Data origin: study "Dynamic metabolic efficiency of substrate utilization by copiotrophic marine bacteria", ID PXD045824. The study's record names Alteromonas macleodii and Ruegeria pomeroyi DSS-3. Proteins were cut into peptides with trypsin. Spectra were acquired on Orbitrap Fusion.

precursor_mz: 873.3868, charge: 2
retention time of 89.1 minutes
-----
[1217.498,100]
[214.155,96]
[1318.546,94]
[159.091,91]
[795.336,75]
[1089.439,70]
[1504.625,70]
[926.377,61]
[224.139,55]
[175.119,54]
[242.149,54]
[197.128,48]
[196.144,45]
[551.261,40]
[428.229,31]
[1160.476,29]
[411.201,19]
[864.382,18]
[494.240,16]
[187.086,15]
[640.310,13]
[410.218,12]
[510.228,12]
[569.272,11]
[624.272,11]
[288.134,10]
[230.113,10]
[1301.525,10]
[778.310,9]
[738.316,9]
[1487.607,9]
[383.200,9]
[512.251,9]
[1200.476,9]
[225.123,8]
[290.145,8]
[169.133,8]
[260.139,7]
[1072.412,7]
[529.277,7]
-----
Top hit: QLWTGAYMGNNGYDR, probability 99%
PTMs: none
Chemical formula: C76H108N22O24S
Bonds covered: 12 of 14
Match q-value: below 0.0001
From protein: NADH-dependent flavin oxidoreductase, Oye family (SPO2615, Q5LQ81)
Measured neutral mass: 1744.759 Da
Order not shown by the fragments: Q1-L2, G12-Y13
Ions assigned: immonium W = 159.091, y1 = 175.119, a2 = 214.155, b2-H2O = 224.139, b2-NH3 = 225.123, int. TGA = 230.113, b2 = 242.149, int. WT-CO = 260.139, int. WT = 288.134, y2 = 290.145, b3-H2O = 410.218, b3-NH3 = 411.201, b3 = 428.229, y4 = 510.228, b4-NH3 = 512.251, b4 = 529.277, b5-NH3 = 569.272, y5 = 624.272, b6-NH3 = 640.310, y6 = 738.316, y7-NH3 = 778.310, y7 = 795.336, prec-H2O^2 = 864.382, y8 = 926.377, y9-NH3 = 1072.412, y9 = 1089.439, y10 = 1160.476, y11-NH3 = 1200.476, y11 = 1217.498, y12-NH3 = 1301.525, y12 = 1318.546, y13-NH3 = 1487.607, y13 = 1504.625